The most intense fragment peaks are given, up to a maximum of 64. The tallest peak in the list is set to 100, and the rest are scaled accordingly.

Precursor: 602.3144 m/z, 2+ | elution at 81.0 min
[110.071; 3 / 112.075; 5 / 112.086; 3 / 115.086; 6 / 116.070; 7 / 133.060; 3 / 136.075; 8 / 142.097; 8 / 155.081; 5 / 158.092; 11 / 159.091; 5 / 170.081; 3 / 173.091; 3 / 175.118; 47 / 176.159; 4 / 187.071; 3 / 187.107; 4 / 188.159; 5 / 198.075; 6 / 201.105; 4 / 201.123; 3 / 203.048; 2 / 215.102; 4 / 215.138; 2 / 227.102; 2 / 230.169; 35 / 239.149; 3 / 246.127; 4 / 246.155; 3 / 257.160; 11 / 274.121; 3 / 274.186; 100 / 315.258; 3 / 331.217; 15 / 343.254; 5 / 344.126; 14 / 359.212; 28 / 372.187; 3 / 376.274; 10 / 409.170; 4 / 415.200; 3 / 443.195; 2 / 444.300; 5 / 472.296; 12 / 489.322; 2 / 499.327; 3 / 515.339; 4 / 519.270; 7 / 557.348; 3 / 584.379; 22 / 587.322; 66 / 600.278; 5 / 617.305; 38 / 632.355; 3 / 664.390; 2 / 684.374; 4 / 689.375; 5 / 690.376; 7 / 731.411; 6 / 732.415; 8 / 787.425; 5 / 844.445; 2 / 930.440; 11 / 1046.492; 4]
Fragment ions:
175.118  y(1)
274.186  y(2)
617.305  y(5)
359.212  b(1)
472.296  b(2)
587.322  b(3)
684.374  b(4)
930.440  b(6)
158.092  y(1)-NH3
257.160  y(2)-NH3
372.187  y(3)-NH3
600.278  y(5)-NH3
331.217  a(1)
444.300  a(2)
187.107  int DV-CO
215.102  int DV
344.126  int DPM
443.195  int PMDV
112.086  Imm-R-NH3
230.169  cleaved tag
Assignment: (+229.16)-ELDPMDVR (almost certain)
Modifications: a TMT 6/10/11-plex tag on the N-terminus
Formula: C48[13C]4H87N12[15N]O17S
Explained intensity: 67%
Bonds covered: 6 of 7
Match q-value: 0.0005
Species: Homo sapiens
Order not fixed by the main ion series: M5-D6

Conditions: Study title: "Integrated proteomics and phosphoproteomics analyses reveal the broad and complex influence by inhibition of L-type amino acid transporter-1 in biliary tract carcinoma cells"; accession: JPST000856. The sample was sourced from Homo sapiens. Recorded for this sample: strain: KKU-213; material: biliary tract cancer cells; extract: whole proteome. Digestion of the proteins employed trypsin. Instrument = Q Exactive.